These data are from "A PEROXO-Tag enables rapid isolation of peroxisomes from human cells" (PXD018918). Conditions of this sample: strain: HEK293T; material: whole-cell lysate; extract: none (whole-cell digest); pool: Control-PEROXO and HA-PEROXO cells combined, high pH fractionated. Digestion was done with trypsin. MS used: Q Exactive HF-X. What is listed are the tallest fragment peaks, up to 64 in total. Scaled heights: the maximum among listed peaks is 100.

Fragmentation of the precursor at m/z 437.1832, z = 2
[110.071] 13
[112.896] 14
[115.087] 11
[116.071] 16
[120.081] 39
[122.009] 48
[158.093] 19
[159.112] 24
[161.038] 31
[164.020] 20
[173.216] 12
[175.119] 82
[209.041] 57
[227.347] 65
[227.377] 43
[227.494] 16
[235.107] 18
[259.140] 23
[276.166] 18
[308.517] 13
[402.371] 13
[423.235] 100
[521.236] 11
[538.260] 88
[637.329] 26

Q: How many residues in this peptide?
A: Peptide length = 7 residues.

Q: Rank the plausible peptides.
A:
1) C[Methylthio]SVDFTR, probability 99%

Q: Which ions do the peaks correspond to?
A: 175.119 [y1+]; 276.166 [y2+]; 423.235 [y3+]; 538.260 [y4+]; 637.329 [y5+]; 158.093 [y1-NH3+]; 259.140 [y2-NH3+]; 521.236 [y4-NH3+]; 122.009 [a1+]; 209.041 [a2+]; 120.081 [immonium F]

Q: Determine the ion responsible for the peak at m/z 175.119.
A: The peak at m/z 175.119 is the ion y1+, which here means the last residue (R), charge 1+.

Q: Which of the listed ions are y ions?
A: y1, y2, y3, y4 and y5.

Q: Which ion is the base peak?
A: You are looking at y3+ at m/z 423.235, which corresponds to the last 3 residues (FTR), charge 1+.